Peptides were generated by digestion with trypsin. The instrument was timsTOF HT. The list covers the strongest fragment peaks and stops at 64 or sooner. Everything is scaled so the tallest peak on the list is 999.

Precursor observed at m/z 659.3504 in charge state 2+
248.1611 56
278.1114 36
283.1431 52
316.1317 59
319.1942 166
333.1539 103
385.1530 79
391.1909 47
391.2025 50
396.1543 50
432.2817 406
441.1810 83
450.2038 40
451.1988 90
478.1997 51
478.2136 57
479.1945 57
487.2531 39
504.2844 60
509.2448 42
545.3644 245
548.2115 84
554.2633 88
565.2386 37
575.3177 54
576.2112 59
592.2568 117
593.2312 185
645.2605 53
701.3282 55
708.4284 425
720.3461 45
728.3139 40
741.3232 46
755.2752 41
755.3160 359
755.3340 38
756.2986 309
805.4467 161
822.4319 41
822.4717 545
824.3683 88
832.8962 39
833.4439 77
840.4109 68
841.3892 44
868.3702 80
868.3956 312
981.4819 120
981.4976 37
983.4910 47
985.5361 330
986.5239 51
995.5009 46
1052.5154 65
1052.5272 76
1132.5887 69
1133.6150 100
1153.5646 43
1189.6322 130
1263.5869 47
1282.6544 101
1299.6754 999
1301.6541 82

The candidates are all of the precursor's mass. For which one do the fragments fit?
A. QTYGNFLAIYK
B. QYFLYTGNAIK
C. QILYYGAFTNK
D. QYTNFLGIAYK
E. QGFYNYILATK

E, sequence QGFYNYILATK.

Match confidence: 99%
Marked peaks:
y2: 248.16
y3: 319.19
y4: 432.28
y5: 545.36
y6: 708.43
y7: 822.47
y8: 985.54
y9: 1132.59
y10: 1189.63
b3: 333.15
y7-17: 805.45
b3-17: 316.13
b4-18: 478.21
b4-17: 479.19
b5-18: 592.26
b5-17: 593.23
b6-18: 755.32
b6-17: 756.30
b7-18: 868.40
b8-18: 981.48
b9-18: 1052.52
b10-18: 1153.56
int(YN): 278.11
int(NYIL): 504.28
int(YNYI): 554.26